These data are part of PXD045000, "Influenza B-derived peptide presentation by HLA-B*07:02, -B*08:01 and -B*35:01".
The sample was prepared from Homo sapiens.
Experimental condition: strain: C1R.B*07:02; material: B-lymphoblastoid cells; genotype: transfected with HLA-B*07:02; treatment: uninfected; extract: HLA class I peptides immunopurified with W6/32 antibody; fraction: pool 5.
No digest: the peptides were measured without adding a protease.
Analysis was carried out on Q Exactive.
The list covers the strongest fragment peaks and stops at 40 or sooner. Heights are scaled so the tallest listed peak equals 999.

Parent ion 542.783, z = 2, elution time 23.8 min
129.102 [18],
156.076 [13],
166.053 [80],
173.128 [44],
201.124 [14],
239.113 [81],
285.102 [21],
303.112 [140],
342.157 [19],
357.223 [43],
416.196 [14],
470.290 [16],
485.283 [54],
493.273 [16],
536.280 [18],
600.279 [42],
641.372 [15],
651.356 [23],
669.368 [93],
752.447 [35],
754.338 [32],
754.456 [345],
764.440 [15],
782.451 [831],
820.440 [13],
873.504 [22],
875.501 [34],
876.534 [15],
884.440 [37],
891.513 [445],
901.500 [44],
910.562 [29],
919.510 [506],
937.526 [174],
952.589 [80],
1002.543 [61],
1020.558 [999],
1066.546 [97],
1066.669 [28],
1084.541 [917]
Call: SIRQPSLHM(ox) [0.99]
PTMs: oxidation on M9 | Formula: C45H77N15O14S | Cleavages seen: 6 of 8 | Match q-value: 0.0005 | Taxon: Homo sapiens
Annotation: 782.451 b7 | 919.510 b8 | 891.513 a8 | 754.456 a7 | 303.112 y2 | 669.368 b6 | 239.113 y2-CH4SO | 166.053 y1 | 485.283 b4 | 173.128 a2 | 901.500 b8-H2O | 357.223 b3 | 600.279 y5 | 884.440 y7 | 651.356 b6-H2O | 285.102 y2-H2O | 536.280 y5-CH4SO | 641.372 a6 | 764.440 b7-H2O | 416.196 y3 | 201.124 b2 | 820.440 y7-CH4SO